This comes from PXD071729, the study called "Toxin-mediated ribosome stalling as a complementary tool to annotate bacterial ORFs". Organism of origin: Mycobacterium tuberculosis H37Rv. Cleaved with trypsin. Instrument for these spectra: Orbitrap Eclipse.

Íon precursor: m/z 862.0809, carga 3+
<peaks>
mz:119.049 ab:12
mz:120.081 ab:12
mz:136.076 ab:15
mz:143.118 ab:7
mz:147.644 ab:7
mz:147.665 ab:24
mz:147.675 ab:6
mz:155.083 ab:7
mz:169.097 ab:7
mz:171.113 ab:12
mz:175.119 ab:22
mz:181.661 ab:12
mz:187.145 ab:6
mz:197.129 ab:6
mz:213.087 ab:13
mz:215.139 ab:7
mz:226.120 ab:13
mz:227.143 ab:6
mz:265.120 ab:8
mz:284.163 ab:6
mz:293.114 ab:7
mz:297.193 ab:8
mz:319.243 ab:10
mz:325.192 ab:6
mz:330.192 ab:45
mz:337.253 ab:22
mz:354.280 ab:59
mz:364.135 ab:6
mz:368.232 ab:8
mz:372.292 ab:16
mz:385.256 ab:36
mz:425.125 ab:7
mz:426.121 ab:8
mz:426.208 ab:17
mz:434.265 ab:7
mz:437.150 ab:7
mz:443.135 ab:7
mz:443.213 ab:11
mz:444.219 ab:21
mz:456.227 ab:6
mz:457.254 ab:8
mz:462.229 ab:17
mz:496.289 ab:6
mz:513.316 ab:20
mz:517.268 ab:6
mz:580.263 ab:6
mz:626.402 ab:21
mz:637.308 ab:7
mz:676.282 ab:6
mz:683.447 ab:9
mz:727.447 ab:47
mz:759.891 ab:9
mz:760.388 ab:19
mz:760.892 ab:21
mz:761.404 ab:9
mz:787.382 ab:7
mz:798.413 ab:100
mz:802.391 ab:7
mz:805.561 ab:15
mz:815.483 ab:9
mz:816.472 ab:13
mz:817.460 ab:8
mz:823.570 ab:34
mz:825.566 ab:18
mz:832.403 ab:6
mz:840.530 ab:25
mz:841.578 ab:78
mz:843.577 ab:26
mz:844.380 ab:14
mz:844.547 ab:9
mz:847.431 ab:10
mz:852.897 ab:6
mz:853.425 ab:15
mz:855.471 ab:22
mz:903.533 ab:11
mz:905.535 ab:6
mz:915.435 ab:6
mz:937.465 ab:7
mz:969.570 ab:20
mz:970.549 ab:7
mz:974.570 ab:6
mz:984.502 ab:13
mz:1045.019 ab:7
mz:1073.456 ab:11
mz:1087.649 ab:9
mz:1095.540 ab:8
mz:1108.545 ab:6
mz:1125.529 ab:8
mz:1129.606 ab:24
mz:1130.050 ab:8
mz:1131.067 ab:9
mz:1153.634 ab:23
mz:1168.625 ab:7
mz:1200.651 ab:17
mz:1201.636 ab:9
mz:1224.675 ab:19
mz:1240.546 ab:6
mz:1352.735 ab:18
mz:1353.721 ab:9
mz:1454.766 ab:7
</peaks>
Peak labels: 175.119 -> y1 +R, 385.256 -> y3 +PI, 513.316 -> y4 +Q, 626.402 -> y5 +L, 727.447 -> y6 +T, 840.530 -> y7 +I, 969.570 -> y8 +E, 1129.606 -> y9 +C[+57.0215], 1200.651 -> y10 +A, 637.308 -> b6, 1073.456 -> b9 +C[+57.0215]FE, 368.232 -> y3-NH3, 496.289 -> y4-NH3, 364.135 -> b3-H2O, 437.150 -> internal-C[+57.0215]FE, 120.081 -> F immonium, 136.076 -> Y immonium
Hits: {"YSMLAAC[+57.0215]FEPDVAC[+57.0215]EITLQPIR": "99%"}
PTMs: carbamidomethylation on C7 and carbamidomethylation on C14 | Chemical formula: C113H178N28O35S3 | Precursor error: +1.4 ppm | Share of listed intensity explained: 21% | Backbone bonds with an ion: 11 of 21 | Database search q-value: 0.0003 | Taxon: Mycobacterium tuberculosis | Stretches of unproven order: Y1-A6, C7-E9, P10-V12, P20-I21
Looks chimeric with: VAVTGAAGQIGYSLLFR/2 at m/z 861.98, with 171.113 -> b2, 855.471 -> y7, 1153.634 -> y10, 1224.675 -> y11, 1352.735 -> y13